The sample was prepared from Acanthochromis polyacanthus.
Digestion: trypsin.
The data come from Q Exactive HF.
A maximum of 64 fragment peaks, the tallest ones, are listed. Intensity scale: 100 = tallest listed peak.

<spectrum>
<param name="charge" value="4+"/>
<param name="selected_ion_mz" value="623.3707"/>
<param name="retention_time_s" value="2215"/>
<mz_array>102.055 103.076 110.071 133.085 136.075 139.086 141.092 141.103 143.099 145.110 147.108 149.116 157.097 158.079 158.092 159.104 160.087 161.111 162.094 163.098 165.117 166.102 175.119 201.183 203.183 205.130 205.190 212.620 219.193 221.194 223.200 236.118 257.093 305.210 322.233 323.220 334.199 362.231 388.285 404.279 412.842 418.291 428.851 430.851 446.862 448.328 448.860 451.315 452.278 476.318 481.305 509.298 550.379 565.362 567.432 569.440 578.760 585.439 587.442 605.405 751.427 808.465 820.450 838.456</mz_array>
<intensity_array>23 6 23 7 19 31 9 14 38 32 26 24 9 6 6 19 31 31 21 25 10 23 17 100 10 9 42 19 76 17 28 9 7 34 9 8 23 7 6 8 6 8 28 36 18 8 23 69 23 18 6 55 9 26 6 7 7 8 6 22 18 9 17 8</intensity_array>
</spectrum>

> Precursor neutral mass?
Neutral mass: 2489.454 Da; formula: (m/z − 1.00728) × 4.

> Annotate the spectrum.
ion	m/z
y1 +K(+304.21)	451.315
y2 +V	550.379
y4 +EE	808.465
b1 +(+304.21)-G	362.231
b2 +F	509.298
b4 +IE	751.427
b5 +S	838.456
b5-H2O	820.450
a2	481.305
imm. E	102.055
tag ion	305.210

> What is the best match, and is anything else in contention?
(+304.21)-GFIESLAEK(+304.21)VEEVK(+304.21)
Conf.: 99%